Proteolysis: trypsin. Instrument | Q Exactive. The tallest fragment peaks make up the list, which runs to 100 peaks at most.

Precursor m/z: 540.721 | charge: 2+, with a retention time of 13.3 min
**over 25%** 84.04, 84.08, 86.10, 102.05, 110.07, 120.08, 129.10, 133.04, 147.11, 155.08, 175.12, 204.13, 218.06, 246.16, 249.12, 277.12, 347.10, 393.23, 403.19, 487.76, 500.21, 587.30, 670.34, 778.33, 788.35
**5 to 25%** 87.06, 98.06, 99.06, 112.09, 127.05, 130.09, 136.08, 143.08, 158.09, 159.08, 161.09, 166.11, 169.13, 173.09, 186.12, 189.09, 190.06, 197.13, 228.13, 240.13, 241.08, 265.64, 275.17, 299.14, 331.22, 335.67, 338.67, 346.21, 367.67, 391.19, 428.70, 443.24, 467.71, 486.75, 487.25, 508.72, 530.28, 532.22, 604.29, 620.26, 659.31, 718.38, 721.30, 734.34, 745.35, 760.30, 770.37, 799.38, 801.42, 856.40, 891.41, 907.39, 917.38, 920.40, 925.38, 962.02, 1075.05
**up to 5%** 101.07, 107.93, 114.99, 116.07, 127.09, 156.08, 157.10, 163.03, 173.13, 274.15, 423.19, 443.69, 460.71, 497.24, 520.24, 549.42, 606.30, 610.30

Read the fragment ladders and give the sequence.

At charge 2+, a precursor m/z of 540.721 gives a neutral mass of 1079.427 Da.

y ladder from the C-terminus, baseline water + proton = 19.018:
y1 175.12: +156.10 = R
y2 246.16: +71.04 = A
y3 393.23: +147.07 = F
y4 530.28: +137.05 = H
y5 587.30: +57.02 = G
y6 734.34: +147.04 = M(+15.99)
y? 920.40: +186.06 = possibly W, or A + D, or E + G
The last y ion falls 160.03 short of MH+, which corresponds to C(+57.02)

b ladder as read from the N-terminus, with a proton (1.007) as the base:
b2 218.06: +217.05 = possibly C(+57.02) + G
b3 347.10: +129.04 = E

Between the cleavages of b 218.06 and y 920.40, by the precursor mass: 57.02 = G

The assignment is C[Carbamidomethyl]GEM[Oxidation]GHFAR, and calculation gives its mass as 1079.428 Da.

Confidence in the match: 99%
Fragment matches: 175.12 y1, 120.08 imm F, 587.30 y5, 670.34 y6-64, 110.07 imm H, 84.04 imm E-18, 133.04 a1, 218.06 b2, 393.23 y3, 347.10 b3, 246.16 y2, 102.05 imm E, 112.09 imm R-17, 508.72 precursor-64^2, 799.38 y7-64, 530.28 y4, 734.34 y6, 367.67 y6^2, 158.09 y1-17, 335.67 y6-64^2, 265.64 y4^2, 920.40 y8, 428.70 y8-64^2, 190.06 a2, 460.71 y8^2, 423.19 y7-18^2